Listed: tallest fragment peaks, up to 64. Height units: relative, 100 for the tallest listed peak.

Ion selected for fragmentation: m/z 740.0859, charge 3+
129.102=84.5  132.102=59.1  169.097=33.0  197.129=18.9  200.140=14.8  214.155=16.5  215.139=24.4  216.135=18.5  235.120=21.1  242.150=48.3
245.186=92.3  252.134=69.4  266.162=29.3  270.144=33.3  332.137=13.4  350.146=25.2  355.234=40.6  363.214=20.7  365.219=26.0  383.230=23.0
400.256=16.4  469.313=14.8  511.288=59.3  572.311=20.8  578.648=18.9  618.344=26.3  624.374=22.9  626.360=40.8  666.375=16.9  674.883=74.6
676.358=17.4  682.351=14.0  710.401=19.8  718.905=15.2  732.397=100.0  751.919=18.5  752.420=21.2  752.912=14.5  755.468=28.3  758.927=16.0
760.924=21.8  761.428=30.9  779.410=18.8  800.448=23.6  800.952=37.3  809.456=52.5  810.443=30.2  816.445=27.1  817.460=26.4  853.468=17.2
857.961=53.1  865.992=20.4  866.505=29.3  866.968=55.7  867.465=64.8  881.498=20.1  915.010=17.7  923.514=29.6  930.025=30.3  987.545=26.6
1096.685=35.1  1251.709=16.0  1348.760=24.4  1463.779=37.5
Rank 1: DPHKSSEITKNLLPATLQLI 0.90
Formula: C99H168N26O31
Monoisotopic mass: 2217.2369 Da
Explained intensity: 44%
Backbone bonds with an ion: 7 of 19
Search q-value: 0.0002
Peak identities:
732.397 → b13++
245.186 → y2+
252.134 → int. PAT-H2O
867.465 → b16++ isotope
511.288 → int. PATLQ
132.102 → y1+
866.968 → b16++
857.961 → b16-H2O++
355.234 → y3-H2O+
1463.779 → b13+
270.144 → int. PAT
923.514 → b17++
755.468 → y7+
816.445 → b15++
987.545 → b18++
350.146 → b3+
383.230 → int. LPAT
624.374 → int. PATLQL
363.214 → int. PHK
469.313 → int. KNLL
332.137 → b3-H2O+

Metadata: Enzyme: Asp-N. The peptide ions were fragmented by HCD; the mass spectrometer was Orbitrap Exploris 480.